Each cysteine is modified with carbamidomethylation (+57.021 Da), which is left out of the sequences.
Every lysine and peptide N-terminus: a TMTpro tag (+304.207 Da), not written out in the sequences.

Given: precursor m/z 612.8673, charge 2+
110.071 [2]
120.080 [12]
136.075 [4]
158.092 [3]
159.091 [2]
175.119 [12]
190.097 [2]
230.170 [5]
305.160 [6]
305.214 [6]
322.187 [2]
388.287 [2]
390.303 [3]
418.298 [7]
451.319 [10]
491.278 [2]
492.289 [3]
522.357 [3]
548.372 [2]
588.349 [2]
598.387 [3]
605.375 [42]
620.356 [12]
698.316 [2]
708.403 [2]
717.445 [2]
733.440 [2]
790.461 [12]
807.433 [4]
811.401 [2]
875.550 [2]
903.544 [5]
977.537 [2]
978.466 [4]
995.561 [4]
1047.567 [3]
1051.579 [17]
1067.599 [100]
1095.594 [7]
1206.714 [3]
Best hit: ISDLGLFR
Confidence: confident
Lower-ranked matches: n/a
Molecular formula: C50[13C]7H94N12[15N]2O15
Precursor mass error: +0.2 ppm
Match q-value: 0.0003
From protein: Tyrosine-protein kinase transmembrane receptor ROR2 (Ror2, Q9Z138)
Protein positions: 631-638
Taxon: Mus musculus
Measured neutral mass: 1223.720 Da
Order not fixed by the main ion series: S2-D3
Fragment assignments: 605.375 (y5); 620.356 (b3); 790.461 (b5); 175.119 (y1); 120.080 (F immonium); 418.298 (b1); 305.214 (tag ion); 305.160 (y2-NH3); 903.544 (b6); 807.433 (y7); 390.303 (a1); 158.092 (y1-NH3); 492.289 (y4); 588.349 (y5-NH3); 322.187 (y2); 733.440 (b4); 875.550 (a6)

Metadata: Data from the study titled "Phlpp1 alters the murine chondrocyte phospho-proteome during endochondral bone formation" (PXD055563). Species: Mus musculus. The sample: material: chondrocytes; extract: total protein (unenriched); fraction: 03. Digestion of the proteins employed trypsin. Recorded on Orbitrap Fusion Lumos.